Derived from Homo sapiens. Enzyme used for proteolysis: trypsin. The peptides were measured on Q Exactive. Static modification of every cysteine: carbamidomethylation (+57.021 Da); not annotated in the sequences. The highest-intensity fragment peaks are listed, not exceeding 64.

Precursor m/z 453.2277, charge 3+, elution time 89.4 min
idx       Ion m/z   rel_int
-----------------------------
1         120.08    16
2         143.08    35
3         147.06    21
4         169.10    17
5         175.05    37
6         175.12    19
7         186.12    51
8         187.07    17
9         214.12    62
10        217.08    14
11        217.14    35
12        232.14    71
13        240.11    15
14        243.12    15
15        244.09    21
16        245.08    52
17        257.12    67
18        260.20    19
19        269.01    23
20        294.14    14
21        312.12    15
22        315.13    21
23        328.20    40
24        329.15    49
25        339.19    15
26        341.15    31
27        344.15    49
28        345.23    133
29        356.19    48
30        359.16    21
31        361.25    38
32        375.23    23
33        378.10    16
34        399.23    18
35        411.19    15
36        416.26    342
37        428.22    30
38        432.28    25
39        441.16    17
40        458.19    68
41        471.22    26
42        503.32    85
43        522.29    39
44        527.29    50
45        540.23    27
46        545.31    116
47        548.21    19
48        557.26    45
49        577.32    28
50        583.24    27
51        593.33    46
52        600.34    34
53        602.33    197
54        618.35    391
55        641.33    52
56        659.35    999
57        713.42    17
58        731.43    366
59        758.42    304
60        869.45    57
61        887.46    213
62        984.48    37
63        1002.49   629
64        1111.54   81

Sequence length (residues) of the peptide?
The peptide is 13 residues long.

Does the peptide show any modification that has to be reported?
Yes. To report: carbamylation on the N-terminus.

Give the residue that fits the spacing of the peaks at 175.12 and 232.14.
A difference of 57.02 is observed; it matches glycine (G), residue mass 57.02.

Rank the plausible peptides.
(carb)-VNVDEVGGEALGR, probability 0.90

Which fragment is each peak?
y7 (659.35) | y10 (1002.49) | y4 (416.26) | y8 (758.42) | y9 (887.46) | y6 (602.33) | y3 (345.23) | y5 (545.31) | y2 (232.14) | internal NVDE (458.19) | b2 (257.12) | internal NV (214.12) | y9-H2O (869.45) | internal DE (245.08) | y7-H2O (641.33) | internal NV-CO (186.12) | y5-H2O (527.29) | internal VDE (344.15) | internal NVD (329.15) | b3 (356.19) | a3 (328.20) | y10-H2O (984.48) | b1 (143.08) | b5-NH3 (583.24) | b4 (471.22) | internal GGEA (315.13) | internal GGE (244.09) | y1 (175.12) | y4-NH3 (399.23) | internal GE (187.07) | internal DE-CO (217.08)

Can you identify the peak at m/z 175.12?
m/z 175.12 corresponds to y1, i.e. the last residue (R), charge 1+.